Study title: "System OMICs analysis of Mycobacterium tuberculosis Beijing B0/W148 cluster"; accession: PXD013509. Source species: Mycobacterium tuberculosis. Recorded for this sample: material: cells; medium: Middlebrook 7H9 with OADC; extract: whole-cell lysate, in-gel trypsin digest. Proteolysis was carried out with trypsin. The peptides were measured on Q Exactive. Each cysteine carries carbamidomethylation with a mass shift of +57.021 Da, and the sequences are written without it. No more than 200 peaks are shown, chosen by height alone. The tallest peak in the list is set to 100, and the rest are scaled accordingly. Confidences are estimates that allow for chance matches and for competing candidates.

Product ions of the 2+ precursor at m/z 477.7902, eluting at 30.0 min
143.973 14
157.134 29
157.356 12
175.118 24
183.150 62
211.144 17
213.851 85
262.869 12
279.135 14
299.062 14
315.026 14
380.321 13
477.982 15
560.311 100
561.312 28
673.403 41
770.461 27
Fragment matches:
157.134 a2
175.118 y1
183.150 int(IP-CO)
211.144 int(IP)
560.311 y5
561.312 y5 isotope
673.403 y6
770.461 y7
Leading candidate: AIPLSAQVR
Match confidence: very high
Also possible: none
PTMs: none | Molecular formula: C42H75N13O12 | Precursor error: +0.0 ppm | Bonds covered: 4 of 8 | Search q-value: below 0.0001 | Species: Mycobacterium tuberculosis | Neutral mass: 953.566 Da | Order not shown by the fragments: A1-I2, S5-V8